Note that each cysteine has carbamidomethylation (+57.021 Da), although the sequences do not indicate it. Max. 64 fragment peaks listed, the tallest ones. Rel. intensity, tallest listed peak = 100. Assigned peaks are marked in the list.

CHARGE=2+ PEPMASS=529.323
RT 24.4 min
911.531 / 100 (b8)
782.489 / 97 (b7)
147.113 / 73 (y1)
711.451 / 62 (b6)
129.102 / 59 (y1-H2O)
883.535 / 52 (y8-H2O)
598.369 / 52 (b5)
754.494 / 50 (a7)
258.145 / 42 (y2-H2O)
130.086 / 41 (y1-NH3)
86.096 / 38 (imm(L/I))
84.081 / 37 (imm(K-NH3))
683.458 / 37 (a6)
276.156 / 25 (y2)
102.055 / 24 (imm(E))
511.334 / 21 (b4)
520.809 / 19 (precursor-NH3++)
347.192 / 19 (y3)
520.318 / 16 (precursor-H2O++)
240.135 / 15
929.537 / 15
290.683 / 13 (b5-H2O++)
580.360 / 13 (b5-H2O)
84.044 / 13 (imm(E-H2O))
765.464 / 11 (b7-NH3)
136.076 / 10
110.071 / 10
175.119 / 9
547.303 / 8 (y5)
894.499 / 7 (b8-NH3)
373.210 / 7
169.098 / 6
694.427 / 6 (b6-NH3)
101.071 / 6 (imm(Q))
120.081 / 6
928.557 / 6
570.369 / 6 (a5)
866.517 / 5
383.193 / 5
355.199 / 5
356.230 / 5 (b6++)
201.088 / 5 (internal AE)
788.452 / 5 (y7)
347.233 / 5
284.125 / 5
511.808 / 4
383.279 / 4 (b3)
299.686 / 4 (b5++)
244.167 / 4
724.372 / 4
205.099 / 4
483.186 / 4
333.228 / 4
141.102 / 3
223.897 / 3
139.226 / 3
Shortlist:
  RLLQSLAEK, probability 99%
Formula: C46H84N14O14
Calculated monoisotopic mass: 1056.6291 Da
Intensity explained: 87%
Cleavages seen: 7 of 8
Source protein: Longevity-assurance protein (LAG1) domain-containing protein (TGME49_283710, A0A125YW34)
Residues: 65-73
Taxon: Toxoplasma gondii
Stretches of unproven order: R1-L2

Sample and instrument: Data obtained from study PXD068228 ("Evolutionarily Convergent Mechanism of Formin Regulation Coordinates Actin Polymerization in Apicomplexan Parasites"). Sample species: Toxoplasma gondii ME49. Recorded for this sample: strain: ME49; extract: in-gel tryptic digest. The protease here was trypsin. Spectra from Orbitrap Eclipse.